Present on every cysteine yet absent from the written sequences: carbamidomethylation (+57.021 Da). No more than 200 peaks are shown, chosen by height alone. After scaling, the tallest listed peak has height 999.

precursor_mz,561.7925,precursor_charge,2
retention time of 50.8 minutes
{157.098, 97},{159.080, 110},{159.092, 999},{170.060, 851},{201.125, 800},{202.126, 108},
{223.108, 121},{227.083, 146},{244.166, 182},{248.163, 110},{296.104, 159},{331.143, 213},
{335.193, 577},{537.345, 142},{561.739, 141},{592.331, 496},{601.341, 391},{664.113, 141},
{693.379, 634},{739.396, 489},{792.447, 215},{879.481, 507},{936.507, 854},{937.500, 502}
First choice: WGSVTSAVSTK (confidence 0.99)
Modified residues: none
Elemental formula: C49H79N13O17
Matched intensity: 61%
Cleavages seen: 7 of 10
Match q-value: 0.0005
Protein match: Uncharacterized protein (THAPSDRAFT_4518, B8BZI0)
Order taken from the database: S6-V8, T10-K11
Fragment matches: {"159.092": "imm. W", "201.125": "VT internal", "202.126": "VT internal iso1", "248.163": "y2", "331.143": "b3", "335.193": "y3", "592.331": "y6", "693.379": "y7", "792.447": "y8", "879.481": "y9", "936.507": "y10"}

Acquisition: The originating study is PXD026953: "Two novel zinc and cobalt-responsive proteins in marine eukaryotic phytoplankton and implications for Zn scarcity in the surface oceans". Recorded for this sample: organism: Thalassiosira pseudonana; strain: CCMP1335; material: whole cells; treatment: cobalt added (no zinc); time: log phase; medium: EDTA-buffered trace metal seawater medium. The digest was prepared with trypsin. Analysis was carried out on Q Exactive.